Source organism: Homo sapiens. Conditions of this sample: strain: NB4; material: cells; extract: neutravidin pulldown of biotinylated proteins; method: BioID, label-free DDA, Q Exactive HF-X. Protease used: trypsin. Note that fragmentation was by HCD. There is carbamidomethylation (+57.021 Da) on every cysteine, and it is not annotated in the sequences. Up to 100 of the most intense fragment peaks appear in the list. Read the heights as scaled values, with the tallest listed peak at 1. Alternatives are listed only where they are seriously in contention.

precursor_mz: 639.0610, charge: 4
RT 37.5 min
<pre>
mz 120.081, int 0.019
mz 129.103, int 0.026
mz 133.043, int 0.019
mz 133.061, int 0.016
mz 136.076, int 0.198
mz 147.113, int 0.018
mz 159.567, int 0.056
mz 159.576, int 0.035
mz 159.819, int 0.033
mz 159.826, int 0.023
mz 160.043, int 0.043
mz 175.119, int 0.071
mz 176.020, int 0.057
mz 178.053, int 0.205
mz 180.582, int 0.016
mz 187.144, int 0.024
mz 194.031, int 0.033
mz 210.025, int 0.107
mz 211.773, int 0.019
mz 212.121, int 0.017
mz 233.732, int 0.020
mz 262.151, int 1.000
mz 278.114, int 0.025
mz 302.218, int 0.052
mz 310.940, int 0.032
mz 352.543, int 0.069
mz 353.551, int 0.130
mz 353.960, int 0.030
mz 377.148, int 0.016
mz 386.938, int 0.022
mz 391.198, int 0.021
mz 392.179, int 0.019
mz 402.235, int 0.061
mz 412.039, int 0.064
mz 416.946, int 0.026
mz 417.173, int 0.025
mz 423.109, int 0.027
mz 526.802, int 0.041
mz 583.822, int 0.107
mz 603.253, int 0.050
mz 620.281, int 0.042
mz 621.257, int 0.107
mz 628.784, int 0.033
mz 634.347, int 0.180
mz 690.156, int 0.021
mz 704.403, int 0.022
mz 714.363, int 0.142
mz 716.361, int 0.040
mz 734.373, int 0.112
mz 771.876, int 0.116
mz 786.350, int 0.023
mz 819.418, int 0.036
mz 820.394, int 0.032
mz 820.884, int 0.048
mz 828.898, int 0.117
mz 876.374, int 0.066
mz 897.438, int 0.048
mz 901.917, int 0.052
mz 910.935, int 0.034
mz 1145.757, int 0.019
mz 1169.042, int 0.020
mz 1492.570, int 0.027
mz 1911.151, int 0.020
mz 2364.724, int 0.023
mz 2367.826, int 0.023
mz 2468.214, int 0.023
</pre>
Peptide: KDFETLYNDCTNASSRPGRPPK
Match confidence: strong, 90%
Runners-up: nothing close
PTMs: only the fixed ones
Molecular formula: C108H169N33O37S
Calculated mass: 2552.2078 Da
Mass error: +2.8 ppm
Cleavages seen: 9 of 21
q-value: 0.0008
Protein match: Dachshund homolog 1 (DACH1, Q9UI36)
Organism: Homo sapiens
Measured neutral mass: 2552.215 Da
Residues the ladder does not order: K1-F3, E4-L6, A13-P21
Peak annotations:
| m/z | ion |
|---|---|
| 136.08 | imm(Y) |
| 634.35 | y(12)^2+ |
| 714.36 | y(13)^2+ |
| 828.90 | y(15)^2+ |
| 771.88 | y(14)^2+ |
| 734.37 | b(6) |
| 583.82 | y(11)^2+ |
| 901.92 | y(16)-NH3^2+ |
| 897.44 | b(7) |
| 526.80 | y(10)^2+ |
| 716.36 | b(6)-H2O |
| 129.10 | y(1)-H2O |
| 391.20 | b(3) |
| 120.08 | imm(F) |
| 133.04 | imm(C(cam)) |
| 147.11 | y(1) |